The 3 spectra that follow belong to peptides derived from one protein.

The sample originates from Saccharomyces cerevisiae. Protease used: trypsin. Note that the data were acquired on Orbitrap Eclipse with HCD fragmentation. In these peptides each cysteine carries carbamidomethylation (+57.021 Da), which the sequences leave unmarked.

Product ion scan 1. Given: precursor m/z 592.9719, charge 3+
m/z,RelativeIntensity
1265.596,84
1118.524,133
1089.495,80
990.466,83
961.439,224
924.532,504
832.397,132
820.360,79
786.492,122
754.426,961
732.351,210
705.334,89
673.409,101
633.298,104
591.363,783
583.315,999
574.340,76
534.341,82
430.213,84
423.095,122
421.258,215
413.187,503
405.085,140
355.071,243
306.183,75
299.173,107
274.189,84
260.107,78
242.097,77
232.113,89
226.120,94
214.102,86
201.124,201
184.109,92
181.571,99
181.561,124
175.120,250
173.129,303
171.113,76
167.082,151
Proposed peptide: SLLPTFGAK[Acetyl]DYETHR, probability 0.99
Identified fragments: 173.129 a2, 175.120 y1, 201.124 b2, 633.298 y10++, 705.334 y5, 732.351 y12++, 820.360 y6, 990.466 y7, 1118.524 y9, 1265.596 y10

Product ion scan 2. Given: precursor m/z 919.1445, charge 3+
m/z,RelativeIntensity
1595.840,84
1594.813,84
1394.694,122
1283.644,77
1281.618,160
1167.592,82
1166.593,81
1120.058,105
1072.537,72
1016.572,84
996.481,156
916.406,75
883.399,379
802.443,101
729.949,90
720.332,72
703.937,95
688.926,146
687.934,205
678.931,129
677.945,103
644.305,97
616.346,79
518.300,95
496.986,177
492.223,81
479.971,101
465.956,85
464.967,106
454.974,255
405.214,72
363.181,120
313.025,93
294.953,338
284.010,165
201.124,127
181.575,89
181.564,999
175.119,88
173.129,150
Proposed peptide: TVFGLPGDFNLSLLDK[Acetyl]IYEVEGMR, probability 0.99
Identified fragments: 173.129 a2, 175.119 y1, 201.124 b2, 363.181 y3, 405.214 b4, 492.223 y4, 518.300 b5, 644.305 int PGDFNL, 720.332 y6, 883.399 y7, 996.481 y8, 1166.593 y9, 1167.592 y20-NH3++, 1281.618 y10, 1394.694 y11, 1594.813 y13

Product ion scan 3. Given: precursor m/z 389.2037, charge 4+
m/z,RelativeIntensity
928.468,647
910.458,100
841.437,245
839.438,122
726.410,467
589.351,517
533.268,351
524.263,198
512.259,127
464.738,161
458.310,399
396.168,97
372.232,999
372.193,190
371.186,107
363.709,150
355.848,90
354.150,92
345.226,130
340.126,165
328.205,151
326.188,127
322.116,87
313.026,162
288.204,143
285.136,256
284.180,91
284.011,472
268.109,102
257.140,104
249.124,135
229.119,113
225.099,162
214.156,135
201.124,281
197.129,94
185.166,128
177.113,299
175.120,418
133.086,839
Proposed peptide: IVEFHSDHMK[Acetyl]IR, probability 0.99
Identified fragments: 175.120 y1, 185.166 a2, 201.124 int VE-CO, 225.099 int HS, 229.119 int VE, 257.140 int FH-CO, 285.136 int FH, 288.204 y2, 322.116 int HSD-H2O, 340.126 int HSD, 355.848 y8+++, 363.709 y5++, 458.310 y3, 464.738 y7++, 524.263 y8-H2O++, 533.268 y8++, 589.351 y4, 726.410 y5, 841.437 y6, 910.458 y7-H2O, 928.468 y7

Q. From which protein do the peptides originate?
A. Pyruvate decarboxylase isozyme 1 (PDC1, P06169).

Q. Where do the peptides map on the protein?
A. TVFGLPGDFNLSLLDKIYEVEGMR (21-44), IVEFHSDHMKIR (306-317), SLLPTFGAKDYETHR (497-511).

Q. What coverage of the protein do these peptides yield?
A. 51 out of 563 residues (9%).